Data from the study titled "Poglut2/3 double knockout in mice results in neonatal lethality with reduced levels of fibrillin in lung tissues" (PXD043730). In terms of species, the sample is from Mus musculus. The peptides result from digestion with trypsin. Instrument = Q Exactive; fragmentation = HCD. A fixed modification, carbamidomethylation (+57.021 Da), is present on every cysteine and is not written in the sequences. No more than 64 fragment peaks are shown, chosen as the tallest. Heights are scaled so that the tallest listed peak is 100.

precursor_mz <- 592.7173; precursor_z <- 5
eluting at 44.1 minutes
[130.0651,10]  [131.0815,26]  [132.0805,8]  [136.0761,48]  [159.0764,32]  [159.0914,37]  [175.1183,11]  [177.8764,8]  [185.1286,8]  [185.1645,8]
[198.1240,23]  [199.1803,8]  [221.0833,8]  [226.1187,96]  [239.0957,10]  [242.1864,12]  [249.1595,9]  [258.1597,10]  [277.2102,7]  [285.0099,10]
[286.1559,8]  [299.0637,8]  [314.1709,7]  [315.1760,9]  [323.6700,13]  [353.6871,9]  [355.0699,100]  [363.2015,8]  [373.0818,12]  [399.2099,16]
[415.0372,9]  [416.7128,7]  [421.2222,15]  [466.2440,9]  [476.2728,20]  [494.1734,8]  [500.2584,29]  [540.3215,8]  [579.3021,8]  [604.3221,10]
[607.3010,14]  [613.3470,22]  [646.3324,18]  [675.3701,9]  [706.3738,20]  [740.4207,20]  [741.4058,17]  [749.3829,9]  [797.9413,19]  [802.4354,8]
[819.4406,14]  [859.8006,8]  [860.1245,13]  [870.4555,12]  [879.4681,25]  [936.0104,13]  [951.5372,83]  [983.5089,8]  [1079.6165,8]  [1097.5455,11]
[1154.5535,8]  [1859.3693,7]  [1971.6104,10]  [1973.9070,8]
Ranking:
#1 GTPQPSVHWVLYDGTELKPLQLTHSR [strong]
Chemical formula: C134H207N37O39; Calculated mass: 2958.5352 Da; Error: +5.0 ppm; Share of listed intensity explained: 61%; Measured neutral mass: 2958.550 Da; Residues the ladder does not order: G1-T2, P3-V10, G14-L17, P19-L20, H24-S25
Fragment assignments:
175.1183: y_1
399.2099: y_3
500.2584: y_4
613.3470: y_5
741.4058: y_6
951.5372: y_8
476.2728: y_8 2+
1079.6165: y_9
540.3215: y_9 2+
740.4207: y_13 2+
797.9413: y_14 2+
879.4681: y_15 2+
936.0104: y_16 2+
159.0764: b_2
870.4555: y_15-H2O 2+
131.0815: a_2
198.1240: int PQ-CO
226.1187: int PQ
242.1864: int LK
258.1597: int WV-CO
286.1559: int WV
421.2222: int PSVH
607.3010: int PSVHW
646.3324: int PQPSVH
706.3738: int PSVHWV
136.0761: imm. Y
159.0914: imm. W